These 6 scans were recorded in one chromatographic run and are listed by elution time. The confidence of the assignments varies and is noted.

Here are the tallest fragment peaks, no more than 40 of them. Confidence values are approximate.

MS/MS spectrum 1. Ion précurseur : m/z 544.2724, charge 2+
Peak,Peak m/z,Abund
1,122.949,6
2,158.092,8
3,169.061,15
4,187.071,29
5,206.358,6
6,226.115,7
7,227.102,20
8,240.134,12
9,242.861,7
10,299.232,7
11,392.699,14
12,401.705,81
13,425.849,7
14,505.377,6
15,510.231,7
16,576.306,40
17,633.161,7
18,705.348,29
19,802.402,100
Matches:
- EGVPESNISR, 90%
Interpreted peaks: y5 (576.306); y6 (705.348); y7 (802.402); y7++ (401.705); b2 (187.071); y1-NH3 (158.092); y7-H2O++ (392.699); b2-H2O (169.061); int(PE) (227.102)

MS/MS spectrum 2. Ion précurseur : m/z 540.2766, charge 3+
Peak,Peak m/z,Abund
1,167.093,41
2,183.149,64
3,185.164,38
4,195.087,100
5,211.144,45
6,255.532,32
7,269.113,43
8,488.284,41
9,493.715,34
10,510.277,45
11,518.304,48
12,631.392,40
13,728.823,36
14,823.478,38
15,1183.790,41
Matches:
- GHPLILM[+15.9949]SNEGYAAK via the M+2 peak, 60%
Interpreted peaks: y9++ (493.715); b2 (195.087); b5 (518.304); b6 (631.392); a2 (167.093)

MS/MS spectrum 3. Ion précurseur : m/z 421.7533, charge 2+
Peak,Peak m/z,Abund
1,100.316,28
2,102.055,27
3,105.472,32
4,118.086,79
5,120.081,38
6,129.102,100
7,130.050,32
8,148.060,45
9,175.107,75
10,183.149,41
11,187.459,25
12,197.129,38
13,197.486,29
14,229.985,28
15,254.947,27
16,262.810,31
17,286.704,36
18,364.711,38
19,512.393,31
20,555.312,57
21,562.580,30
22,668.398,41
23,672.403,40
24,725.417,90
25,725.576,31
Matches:
- KPITDLGV, 65%
Interpreted peaks: y1 (118.086); y2 (175.107); b5 (555.312); b6 (668.398); b7 (725.417)

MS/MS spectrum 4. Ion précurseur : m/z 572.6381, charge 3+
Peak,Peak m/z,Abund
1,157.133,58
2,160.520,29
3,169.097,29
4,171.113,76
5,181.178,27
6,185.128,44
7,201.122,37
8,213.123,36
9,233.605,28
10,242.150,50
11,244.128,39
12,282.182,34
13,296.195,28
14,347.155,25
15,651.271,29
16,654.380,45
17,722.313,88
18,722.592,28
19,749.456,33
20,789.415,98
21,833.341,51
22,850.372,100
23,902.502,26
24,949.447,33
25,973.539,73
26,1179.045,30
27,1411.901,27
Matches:
- IATVTPAIVQAC[+57.0215]TQDK, 90%
Interpreted peaks: y5 (651.271); y6 (722.313); y7 (850.372); y8 (949.447); b2 (185.128); b7 (654.380); y2-H2O (244.128); y7-NH3 (833.341); b8-H2O (749.456); a2 (157.133); int(PA) (169.097); int(TV) (201.122); int(PAI) (282.182)

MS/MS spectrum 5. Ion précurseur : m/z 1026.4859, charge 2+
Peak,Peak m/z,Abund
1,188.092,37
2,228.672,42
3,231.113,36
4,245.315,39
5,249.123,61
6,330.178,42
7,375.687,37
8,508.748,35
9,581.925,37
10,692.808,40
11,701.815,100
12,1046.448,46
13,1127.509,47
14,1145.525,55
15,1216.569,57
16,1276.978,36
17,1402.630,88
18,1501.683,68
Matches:
- VYTGTHGNESVAEGVFTVNA, 75%
Interpreted peaks: b10 (1046.448); b11 (1145.525); b12 (1216.569); b14 (1402.630); b14++ (701.815); b15 (1501.683); b11-H2O (1127.509); b14-H2O++ (692.808); int(FT-H2O) (231.113); int(FT) (249.123)

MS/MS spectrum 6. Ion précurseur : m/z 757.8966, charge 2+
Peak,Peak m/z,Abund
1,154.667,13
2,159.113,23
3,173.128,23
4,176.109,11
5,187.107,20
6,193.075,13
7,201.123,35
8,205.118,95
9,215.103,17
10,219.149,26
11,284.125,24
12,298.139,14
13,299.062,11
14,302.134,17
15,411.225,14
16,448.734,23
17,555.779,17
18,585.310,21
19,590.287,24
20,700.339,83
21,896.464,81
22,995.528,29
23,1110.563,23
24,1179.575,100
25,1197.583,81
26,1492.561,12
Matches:
- VFQTHSPVVDSISV, 90%
Interpreted peaks: y2 (205.118); b6 (700.339); b8 (896.464); b8++ (448.734); b9 (995.528); b10 (1110.563); b10++ (555.779); b11 (1197.583); y2-H2O (187.107); b11-H2O (1179.575); b11-H2O++ (590.287); a2 (219.149); int(SI-CO) (173.128); int(SI) (201.123); int(VD) (215.103); int(VDS-H2O) (284.125); int(VDS) (302.134); int(PVVD) (411.225)

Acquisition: Eight temperate bacteriophages isolated from clinical enterohemorrhagic E. coli isolates were characterized by genome sequencing, electron microscopy and receptor identification. Proteomics of CsCl-purified phage particles confirmed which predicted phage proteins are present in the virions. Each run is one purified phage. Phages purified on CsCl gradient, dialyzed, acetone precipitated, urea denatured, reduced/alkylated, C18 SPE cleanup, overnight trypsin digestion; nano-LC on C18 EasySpray column, 90 min gradient, DDA on Orbitrap Fusion Lumos. Experimental condition: organism: Escherichia phage; strain: phi345; material: CsCl-purified phage particles; shiga toxin gene: stx2a present. Proteins were cut into peptides with trypsin. Precursors were fragmented using HCD; instrument: Orbitrap Fusion Lumos.